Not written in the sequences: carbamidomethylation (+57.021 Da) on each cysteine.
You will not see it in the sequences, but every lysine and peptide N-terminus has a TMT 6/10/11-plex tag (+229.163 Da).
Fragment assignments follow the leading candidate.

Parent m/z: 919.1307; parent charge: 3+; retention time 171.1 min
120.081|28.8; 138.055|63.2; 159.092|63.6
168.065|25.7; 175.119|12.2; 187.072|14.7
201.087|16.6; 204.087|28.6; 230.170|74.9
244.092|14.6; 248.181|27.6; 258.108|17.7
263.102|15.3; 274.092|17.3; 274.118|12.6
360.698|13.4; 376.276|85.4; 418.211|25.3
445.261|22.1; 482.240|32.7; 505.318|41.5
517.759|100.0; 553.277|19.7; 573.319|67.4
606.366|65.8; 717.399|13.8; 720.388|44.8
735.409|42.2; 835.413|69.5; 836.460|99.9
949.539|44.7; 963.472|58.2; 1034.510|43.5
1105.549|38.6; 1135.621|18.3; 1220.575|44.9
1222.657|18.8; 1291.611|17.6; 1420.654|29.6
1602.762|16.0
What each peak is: {"120.081": "imm. F", "159.092": "imm. W", "187.072": "internal AD", "201.087": "internal AE", "230.170": "intact tag", "244.092": "internal DQ", "258.108": "internal AAD", "263.102": "internal FD", "274.118": "internal SW", "376.276": "y1+", "445.261": "b2+", "505.318": "y2+", "573.319": "b3+", "606.366": "y3+", "717.399": "y4-H2O+", "720.388": "b4+", "735.409": "y4+", "835.413": "b5+", "836.460": "y5+", "949.539": "y6+", "963.472": "b6+", "1034.510": "b7+", "1105.549": "b8+", "1135.621": "y7+", "1220.575": "b9+", "1222.657": "y8+", "1291.611": "b10+", "1420.654": "b11+", "1602.762": "b13-H2O+"}
Peptide matches:
#1 SQQFDQAADAELSWITETEK - secure
Mass error: -1.9 ppm | Intensity explained: 76% | Backbone bonds with an ion: 18 of 19 | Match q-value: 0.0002 | From protein: Dystonin (DST, Q03001) | Protein positions: 5830-5849 | Neutral mass: 2754.370 Da | Order not fixed by the main ion series: S1-Q2

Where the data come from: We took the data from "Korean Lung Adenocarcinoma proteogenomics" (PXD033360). The biological material was derived from Homo sapiens. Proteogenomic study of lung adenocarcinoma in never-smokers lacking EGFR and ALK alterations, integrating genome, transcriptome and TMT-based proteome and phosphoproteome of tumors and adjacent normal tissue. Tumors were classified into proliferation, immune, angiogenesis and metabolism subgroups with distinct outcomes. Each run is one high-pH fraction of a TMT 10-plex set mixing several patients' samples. Experimental condition: material: lung tissue; clinical group: never-smoker lung adenocarcinoma without EGFR or ALK alteration; extract: tryptic peptides, high-pH reversed-phase fraction, global proteome; fraction: 21. Enzyme: trypsin. Acquired on Q Exactive with HCD.